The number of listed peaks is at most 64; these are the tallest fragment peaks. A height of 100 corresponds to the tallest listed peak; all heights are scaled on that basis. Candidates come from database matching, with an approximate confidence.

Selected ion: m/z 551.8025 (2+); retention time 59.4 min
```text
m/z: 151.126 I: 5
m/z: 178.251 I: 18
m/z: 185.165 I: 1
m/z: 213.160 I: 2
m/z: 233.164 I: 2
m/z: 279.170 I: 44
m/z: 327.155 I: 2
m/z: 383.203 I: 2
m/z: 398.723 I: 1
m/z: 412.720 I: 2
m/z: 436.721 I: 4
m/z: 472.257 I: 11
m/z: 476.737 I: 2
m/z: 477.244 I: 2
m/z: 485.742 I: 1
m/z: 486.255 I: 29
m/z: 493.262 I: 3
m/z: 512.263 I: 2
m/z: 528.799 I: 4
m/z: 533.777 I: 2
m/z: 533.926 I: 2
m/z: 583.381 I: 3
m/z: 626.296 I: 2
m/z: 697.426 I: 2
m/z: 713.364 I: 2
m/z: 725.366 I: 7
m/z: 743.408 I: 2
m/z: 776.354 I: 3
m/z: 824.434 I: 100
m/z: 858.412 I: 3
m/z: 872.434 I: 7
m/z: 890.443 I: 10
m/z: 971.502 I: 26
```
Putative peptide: IVM(ox)EHVVFL
ID confidence: secure, 99%
Modified residues: oxidation on M3 | Chemical formula: C52H83N11O13S | Explained intensity: 78% | Bonds covered: 6 of 8 | From protein: Anoctamin-5 (ANO5, Q75V66) | Location: 837-845 | Organism: Homo sapiens | Order taken from the database: I1-V2, E4-H5
Fragment assignments: y2+ 279.170, y6+ 743.408, y7+ 890.443, b2+ 213.160, b5+ 626.296, b6+ 725.366, b7+ 824.434, b7++ 412.720, b8+ 971.502, b8++ 486.255, y7-H2O+ 872.434, y7-H2O++ 436.721, b8-H2O++ 477.244, a2+ 185.165

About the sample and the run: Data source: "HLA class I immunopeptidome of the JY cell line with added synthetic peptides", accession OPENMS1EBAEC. Organism(s): Homo sapiens. Experimental condition: strain: JY cell line. Proteolytic digestion was not part of the sample preparation. Fragmentation was done with CID.